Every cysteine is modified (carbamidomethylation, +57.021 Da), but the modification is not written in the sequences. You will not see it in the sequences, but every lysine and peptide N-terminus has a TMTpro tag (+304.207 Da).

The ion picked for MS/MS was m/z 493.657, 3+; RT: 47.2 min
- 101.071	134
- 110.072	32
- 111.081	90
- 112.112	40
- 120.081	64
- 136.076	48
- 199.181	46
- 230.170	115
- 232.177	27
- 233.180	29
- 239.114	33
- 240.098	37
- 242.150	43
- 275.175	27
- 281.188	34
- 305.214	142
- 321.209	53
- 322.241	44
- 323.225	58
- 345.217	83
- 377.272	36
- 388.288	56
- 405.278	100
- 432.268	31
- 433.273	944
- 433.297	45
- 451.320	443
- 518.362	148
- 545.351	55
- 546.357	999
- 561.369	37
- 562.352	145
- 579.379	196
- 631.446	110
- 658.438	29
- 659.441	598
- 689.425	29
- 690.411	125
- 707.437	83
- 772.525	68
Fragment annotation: immonium Q 101.07, internal-IQ 242.15, cleaved tag 305.21, a1 405.28, b1 433.27, y1 451.32, a2 518.36, b2 546.36, y2-H2O 561.37, y2-NH3 562.35, y2 579.38, a3 631.45, b3 659.44, y3-H2O 689.43, y3-NH3 690.41, y3 707.44, b4 772.53
Candidates, best first:
  QLLIQQK, probability 95%
Mods: only the fixed ones
Molecular formula: C55[13C]14H121N13[15N]4O17
Monoisotopic mass: 1477.9477 Da
Bonds covered: 6 of 6
Measured neutral mass: 1477.949 Da
Order not shown by the fragments: none

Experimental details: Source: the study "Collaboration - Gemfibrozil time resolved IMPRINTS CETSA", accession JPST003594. Organism of origin: Homo sapiens. Sample conditions: strain: PC3; fraction: 18. Protein cleavage by trypsin. Instrument: Q Exactive (fragmentation by HCD).